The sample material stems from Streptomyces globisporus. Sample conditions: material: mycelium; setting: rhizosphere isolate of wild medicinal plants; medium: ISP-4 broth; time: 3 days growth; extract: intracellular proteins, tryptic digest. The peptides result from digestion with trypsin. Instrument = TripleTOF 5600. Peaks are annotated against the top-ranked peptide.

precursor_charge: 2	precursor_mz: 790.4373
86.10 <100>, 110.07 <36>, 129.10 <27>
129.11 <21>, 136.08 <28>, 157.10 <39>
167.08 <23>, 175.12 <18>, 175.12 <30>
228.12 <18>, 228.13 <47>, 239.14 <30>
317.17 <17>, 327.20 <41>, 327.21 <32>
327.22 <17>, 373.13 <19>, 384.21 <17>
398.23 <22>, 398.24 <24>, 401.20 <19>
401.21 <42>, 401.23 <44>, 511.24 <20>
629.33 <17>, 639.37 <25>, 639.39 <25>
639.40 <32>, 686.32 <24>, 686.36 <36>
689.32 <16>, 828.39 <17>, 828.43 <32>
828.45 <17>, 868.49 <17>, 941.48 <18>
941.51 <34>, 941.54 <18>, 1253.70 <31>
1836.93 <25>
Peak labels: 175.12 = y1, 401.21 = y3, 629.33 = y5, 686.36 = y6, 828.43 = y8, 941.51 = y9, 1253.70 = y12, 157.10 = b1, 228.13 = b2, 327.21 = b3, 398.24 = b4, 639.39 = b6, 129.10 = a1, 86.10 = immonium L/I
Ranked matches: {"(+43.01)-LAVAQLLAAGLDPER": "90%"}
Modified residues: carbamylation on the N-terminus | Elemental formula: C69H118N20O22 | Monoisotopic mass: 1578.8730 Da | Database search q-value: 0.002 | Measured neutral mass: 1578.860 Da | Order not shown by the fragments: Q5-L6, L11-D12, P13-E14